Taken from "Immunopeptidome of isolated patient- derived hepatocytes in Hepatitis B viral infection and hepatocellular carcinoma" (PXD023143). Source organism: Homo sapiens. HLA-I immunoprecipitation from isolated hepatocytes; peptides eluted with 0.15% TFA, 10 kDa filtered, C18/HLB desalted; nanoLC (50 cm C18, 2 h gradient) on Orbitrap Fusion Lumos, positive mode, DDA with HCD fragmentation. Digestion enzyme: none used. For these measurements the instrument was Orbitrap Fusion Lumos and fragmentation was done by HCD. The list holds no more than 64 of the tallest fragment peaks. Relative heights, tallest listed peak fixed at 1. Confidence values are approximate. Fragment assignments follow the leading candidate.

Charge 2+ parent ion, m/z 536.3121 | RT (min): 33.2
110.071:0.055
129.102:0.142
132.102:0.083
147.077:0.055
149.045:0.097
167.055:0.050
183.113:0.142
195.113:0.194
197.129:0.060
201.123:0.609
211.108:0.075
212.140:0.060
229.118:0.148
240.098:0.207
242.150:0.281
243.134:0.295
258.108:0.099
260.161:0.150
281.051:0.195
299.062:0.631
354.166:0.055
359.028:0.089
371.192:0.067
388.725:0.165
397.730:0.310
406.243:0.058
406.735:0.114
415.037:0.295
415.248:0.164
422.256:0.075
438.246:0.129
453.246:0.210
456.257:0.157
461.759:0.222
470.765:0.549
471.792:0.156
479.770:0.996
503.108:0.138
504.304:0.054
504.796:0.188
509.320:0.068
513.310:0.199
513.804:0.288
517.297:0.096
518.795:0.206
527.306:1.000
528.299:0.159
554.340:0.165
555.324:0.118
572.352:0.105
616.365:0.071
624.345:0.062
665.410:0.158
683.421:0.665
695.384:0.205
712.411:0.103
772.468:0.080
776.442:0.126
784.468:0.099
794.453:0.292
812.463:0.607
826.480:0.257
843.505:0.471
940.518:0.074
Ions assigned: precursor-H2O^2 = 527.306, b6 = 683.421, a2 = 201.123, b7 = 812.463, b8^2 = 470.765, y7 = 843.505, b7-H2O^2 = 397.730, y2-NH3 = 243.134, b7-H2O = 794.453, y2-H2O = 242.150, y7-NH3 = 826.480, b8-H2O^2 = 461.759, EQ-H2O internal = 240.098, b6-H2O = 665.410, b4 = 456.257, y8^2 = 471.792, y2 = 260.161, b2 = 229.118, b4-H2O = 438.246, b5 = 555.324, b7^2 = 406.735, EQ internal = 258.108, a7 = 784.468, y4 = 517.297, y1 = 132.102, y6 = 772.468, b2-H2O = 211.108, y7^2 = 422.256, b8 = 940.518, y5 = 616.365, y3-H2O = 371.192
Ranked matches:
1. EVARVKEQL | 99%
Modified residues: none
Formula: C46H82N14O15
Mass error: +1.2 ppm
Bond coverage: 8 of 8
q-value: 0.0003
Protein's organism: Homo sapiens